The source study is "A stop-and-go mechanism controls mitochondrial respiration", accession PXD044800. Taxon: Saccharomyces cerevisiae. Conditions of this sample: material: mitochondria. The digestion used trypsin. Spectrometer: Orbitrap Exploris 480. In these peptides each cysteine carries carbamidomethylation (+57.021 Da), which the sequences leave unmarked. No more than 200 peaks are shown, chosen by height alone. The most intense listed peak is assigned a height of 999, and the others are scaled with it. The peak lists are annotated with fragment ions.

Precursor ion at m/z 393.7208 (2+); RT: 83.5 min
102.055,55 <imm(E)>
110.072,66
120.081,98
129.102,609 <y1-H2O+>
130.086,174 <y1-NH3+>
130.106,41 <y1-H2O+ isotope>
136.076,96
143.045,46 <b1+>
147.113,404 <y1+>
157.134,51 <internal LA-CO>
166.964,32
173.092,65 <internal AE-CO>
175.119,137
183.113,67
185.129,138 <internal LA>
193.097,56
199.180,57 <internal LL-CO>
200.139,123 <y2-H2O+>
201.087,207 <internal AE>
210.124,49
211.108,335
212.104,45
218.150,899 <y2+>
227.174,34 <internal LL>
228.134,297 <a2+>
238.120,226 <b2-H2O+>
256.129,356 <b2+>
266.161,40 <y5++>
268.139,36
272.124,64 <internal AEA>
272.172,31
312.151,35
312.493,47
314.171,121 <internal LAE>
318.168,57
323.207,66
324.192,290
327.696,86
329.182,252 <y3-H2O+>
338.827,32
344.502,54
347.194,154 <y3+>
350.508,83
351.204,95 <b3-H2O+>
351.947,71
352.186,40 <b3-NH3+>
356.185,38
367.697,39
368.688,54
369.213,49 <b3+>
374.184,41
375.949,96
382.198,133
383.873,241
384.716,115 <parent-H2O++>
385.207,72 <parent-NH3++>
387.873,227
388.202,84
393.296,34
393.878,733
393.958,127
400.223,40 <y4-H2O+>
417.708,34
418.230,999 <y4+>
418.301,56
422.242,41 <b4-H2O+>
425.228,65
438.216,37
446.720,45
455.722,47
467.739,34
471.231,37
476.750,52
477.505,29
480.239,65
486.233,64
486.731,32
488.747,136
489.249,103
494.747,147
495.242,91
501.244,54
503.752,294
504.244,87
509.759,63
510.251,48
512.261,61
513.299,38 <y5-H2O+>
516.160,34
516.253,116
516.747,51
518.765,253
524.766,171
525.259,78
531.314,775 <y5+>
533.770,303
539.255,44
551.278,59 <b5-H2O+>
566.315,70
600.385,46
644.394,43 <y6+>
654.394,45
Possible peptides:
- [Formyl]-NLLAEAK, probable, 85%
PTMs: formylation on the N-terminus; Mass error: -1.6 ppm; Residues the ladder does not order: none